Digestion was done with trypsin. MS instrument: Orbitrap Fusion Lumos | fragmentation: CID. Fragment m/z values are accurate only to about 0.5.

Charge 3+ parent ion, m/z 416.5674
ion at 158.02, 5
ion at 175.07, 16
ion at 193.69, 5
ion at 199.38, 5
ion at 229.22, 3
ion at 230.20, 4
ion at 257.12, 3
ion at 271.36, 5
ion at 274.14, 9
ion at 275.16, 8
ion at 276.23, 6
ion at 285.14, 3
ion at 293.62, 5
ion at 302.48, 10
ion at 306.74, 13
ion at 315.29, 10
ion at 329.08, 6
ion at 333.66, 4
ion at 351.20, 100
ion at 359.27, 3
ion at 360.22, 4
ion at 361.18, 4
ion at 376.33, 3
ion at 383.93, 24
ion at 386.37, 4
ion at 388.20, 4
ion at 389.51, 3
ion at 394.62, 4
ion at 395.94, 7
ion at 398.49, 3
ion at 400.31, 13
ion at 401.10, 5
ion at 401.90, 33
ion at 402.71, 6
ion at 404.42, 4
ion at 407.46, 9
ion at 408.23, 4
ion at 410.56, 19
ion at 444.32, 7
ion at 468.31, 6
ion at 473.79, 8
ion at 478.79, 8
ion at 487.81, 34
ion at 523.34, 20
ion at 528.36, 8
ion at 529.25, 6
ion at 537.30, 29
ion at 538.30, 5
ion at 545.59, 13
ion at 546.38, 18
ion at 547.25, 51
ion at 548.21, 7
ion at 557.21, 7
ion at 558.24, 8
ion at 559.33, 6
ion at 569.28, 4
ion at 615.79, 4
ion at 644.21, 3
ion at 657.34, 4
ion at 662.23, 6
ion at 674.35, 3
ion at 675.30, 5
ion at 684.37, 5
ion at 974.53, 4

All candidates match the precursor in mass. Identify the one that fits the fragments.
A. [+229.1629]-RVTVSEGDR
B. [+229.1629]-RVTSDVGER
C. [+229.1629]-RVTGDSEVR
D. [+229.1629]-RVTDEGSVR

Answer: D

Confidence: confident
What each peak is: 175.07 (y1), 361.18 (y3), 547.25 (y5), 662.23 (y6), 386.37 (b1), 351.20 (b4++), 444.32 (b6++), 974.53 (b7), 487.81 (b7++), 537.30 (b8++), 468.31 (b2-NH3), 569.28 (b3-NH3), 558.24 (a3), 274.14 (y2 or y5++), 410.56 (prec-H2O+++), 548.21 (y5 13C)